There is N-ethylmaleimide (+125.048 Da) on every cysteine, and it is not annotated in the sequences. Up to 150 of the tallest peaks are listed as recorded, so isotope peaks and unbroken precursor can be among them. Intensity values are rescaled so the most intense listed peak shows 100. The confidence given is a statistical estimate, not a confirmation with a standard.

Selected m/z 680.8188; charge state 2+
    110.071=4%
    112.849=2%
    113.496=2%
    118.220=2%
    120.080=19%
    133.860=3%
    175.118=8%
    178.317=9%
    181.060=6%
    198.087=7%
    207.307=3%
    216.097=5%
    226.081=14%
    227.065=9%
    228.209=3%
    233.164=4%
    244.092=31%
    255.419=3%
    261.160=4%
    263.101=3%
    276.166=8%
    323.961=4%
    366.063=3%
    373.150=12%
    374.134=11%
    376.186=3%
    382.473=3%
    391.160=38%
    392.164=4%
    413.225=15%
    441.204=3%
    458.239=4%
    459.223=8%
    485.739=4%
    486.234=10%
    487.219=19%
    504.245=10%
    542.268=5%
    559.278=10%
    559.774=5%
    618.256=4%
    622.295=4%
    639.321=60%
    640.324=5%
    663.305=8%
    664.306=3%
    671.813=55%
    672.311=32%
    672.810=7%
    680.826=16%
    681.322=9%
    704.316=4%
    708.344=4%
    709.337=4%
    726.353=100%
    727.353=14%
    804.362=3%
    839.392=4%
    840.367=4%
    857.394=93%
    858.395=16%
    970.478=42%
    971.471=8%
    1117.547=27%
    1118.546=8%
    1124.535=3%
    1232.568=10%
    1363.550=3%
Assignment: QDFLMSPEHTR, confident
Elemental formula: C58H89N17O19S | Mass error: -0.8 ppm | Explained intensity: 85% | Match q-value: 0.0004 | Observed mass: 1359.623 Da | Order not shown by the fragments: none
Annotation: imm H = 110.071, imm F = 120.080, y1 = 175.118, a2 = 216.097, b2-H2O = 226.081, b2-NH3 = 227.065, internal-FL-CO = 233.164, b2 = 244.092, internal-FL = 261.160, internal-DF = 263.101, y2 = 276.166, b3-H2O = 373.150, b3-NH3 = 374.134, internal-DFL = 376.186, b3 = 391.160, b3 M+1 = 392.164, y3 = 413.225, y8++ = 485.739, b4-H2O = 486.234, b4-NH3 = 487.219, b4 = 504.245, y4 = 542.268, y9++ = 559.278, y9++ M+1 = 559.774, b5-NH3 = 618.256, y5-NH3 = 622.295, y5 = 639.321, y5 M+1 = 640.324, p-H2O++ = 671.813, p-H2O++ M+1 = 672.311, p-H2O++ M+2 = 672.810, y6-H2O = 708.344, y6 = 726.353, y6 M+1 = 727.353, y7-NH3 = 840.367, y7 = 857.394, y7 M+1 = 858.395, y8 = 970.478, y9 = 1117.547, y9 M+1 = 1118.546, y10 = 1232.568

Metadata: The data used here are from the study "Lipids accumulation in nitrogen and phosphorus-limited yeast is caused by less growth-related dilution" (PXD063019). Species in the dataset: Yarrowia lipolytica and Rhodotorula toruloides. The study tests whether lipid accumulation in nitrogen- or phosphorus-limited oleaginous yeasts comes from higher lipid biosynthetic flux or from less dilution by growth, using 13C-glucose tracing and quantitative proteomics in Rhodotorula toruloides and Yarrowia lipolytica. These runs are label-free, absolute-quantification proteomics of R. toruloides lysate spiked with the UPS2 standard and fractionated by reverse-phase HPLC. The sample: strain: IFO0880; material: cells; method: label-free data-dependent acquisition, Orbitrap Fusion Lumos. For digestion, trypsin was used. Fragmented using HCD.